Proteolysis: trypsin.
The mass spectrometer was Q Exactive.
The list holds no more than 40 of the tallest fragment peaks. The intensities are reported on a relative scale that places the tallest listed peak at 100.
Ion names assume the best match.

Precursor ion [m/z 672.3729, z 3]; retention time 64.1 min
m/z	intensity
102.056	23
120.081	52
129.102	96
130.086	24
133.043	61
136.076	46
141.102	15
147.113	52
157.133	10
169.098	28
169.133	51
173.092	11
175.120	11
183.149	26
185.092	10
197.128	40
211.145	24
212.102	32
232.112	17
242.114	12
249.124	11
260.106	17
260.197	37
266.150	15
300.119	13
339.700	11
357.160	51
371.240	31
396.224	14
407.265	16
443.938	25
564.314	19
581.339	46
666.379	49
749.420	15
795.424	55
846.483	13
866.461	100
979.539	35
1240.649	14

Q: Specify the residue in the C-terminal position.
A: The residue is lysine (K).

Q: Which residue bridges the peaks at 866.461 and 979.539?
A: That is a gap of 113.078, so it matches leucine or isoleucine (L/I) (residue mass 113.084).

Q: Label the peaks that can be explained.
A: 102.056 [immonium E] | 120.081 [immonium F] | 129.102 [y1-H2O] | 130.086 [y1-NH3] | 133.043 [immonium C(cam)] | 147.113 [y1] | 169.098 [b2-NH3] | 169.133 [internal-PV-CO] | 183.149 [internal-LP-CO] | 197.128 [internal-PV] | 211.145 [internal-LP] | 212.102 [internal-NP] | 232.112 [internal-VC[Carbamidomethyl]-CO] | 249.124 [internal-TF] | 260.106 [internal-VC[Carbamidomethyl]] | 260.197 [y2] | 339.700 [b7++] | 357.160 [internal-PVC[Carbamidomethyl]] | 396.224 [internal-NPAL] | 407.265 [y3] | 564.314 [b6-NH3] | 581.339 [b6] | 666.379 [y6] | 795.424 [y7] | 866.461 [y8] | 979.539 [y9]

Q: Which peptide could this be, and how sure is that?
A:
* GKNPALPVC[Carbamidomethyl]VLAEGTTFLK, probability 99%